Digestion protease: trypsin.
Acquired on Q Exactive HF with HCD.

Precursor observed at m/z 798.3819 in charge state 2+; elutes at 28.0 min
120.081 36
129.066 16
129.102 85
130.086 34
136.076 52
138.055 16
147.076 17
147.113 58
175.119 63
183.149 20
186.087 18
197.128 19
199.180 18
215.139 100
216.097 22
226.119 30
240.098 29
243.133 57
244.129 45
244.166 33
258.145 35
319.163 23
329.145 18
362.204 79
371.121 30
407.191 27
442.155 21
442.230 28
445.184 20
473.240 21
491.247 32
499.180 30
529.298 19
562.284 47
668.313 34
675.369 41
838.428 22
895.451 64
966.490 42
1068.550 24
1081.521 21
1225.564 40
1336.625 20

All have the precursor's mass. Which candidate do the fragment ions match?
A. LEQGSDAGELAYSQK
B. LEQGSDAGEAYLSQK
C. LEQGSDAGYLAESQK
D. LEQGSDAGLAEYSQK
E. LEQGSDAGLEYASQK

Answer: C (LEQGSDAGYLAESQK). A count of matched b and y ions gives 8 for A, 8 for B, 11 for C, 8 for D and 8 for E.

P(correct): 0.99
Fragment annotation: 129.07 internal-AG, 129.10 y(1)-H2O, 130.09 y(1)-NH3, 136.08 Imm-Y, 147.11 y(1), 186.09 internal-QG, 215.14 a(2), 216.10 internal-SQ, 243.13 b(2), 258.15 y(2)-NH3, 362.20 y(3), 473.24 y(4)-H2O, 491.25 y(4), 562.28 y(5), 668.31 y(13)-H2O++, 675.37 y(6), 838.43 y(7), 895.45 y(8), 966.49 y(9), 1081.52 y(10), 1225.56 y(12)